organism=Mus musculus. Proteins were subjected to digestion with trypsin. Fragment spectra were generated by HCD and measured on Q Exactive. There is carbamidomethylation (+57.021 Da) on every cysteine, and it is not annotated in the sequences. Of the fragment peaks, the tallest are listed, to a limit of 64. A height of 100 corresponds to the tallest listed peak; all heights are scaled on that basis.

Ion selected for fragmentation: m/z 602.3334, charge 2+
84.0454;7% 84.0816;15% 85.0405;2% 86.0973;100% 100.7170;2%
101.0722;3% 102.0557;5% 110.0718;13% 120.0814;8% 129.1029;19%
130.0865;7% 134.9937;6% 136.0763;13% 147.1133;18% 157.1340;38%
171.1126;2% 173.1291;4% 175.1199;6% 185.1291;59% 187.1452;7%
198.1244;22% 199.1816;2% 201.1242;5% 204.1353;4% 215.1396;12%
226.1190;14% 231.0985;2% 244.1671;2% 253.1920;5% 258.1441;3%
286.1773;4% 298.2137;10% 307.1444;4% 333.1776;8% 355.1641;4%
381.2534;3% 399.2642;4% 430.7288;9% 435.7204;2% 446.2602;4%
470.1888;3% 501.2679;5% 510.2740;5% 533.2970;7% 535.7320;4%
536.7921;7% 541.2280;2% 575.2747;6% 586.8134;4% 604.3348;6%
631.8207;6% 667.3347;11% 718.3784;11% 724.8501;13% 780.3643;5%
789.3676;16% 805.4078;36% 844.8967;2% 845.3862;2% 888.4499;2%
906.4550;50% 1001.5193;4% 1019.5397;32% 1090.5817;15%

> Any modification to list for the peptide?
Modifications to report: none.

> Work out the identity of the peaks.
y1 +K at 147.1133, y3 +GE at 333.1776, y4 +L at 446.2602, y5 +S at 533.2970, y6 +A at 604.3348, y7 +N at 718.3784, y8 +S at 805.4078, y9 +T at 906.4550, y10 +L at 1019.5397, y10^2+ at 510.2740, y11 +A at 1090.5817, b2 +IA at 185.1291, b3 +L at 298.2137, b4 +T at 399.2642, y1-18 at 129.1029, y1-17 at 130.0865, y2-18 at 258.1441, y9-18 at 888.4499, y10-18^2+ at 501.2679, y11-18^2+ at 536.7921, b4-18 at 381.2534, a2 at 157.1340, int LG at 171.1126, int SL-28 at 173.1291, int LT-28 at 187.1452, int SL at 201.1242, int LT at 215.1396, int ALT at 286.1773, imm(E-18) at 84.0454, imm(K-17) at 84.0816, imm(L/I) at 86.0973, imm(E) at 102.0557

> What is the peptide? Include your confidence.
- IALTSNASLGEK, probability 99%

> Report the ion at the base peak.
It is imm(L/I) at m/z 86.0973: the immonium ion of leucine or isoleucine.

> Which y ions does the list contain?
y1, y3, y4, y5, y6, y7, y8, y9, y10 and y11.

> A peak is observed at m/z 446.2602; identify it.
At m/z 446.2602: y4, corresponding to the last 4 residues (LGEK), charge 1+.

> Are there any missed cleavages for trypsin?
None.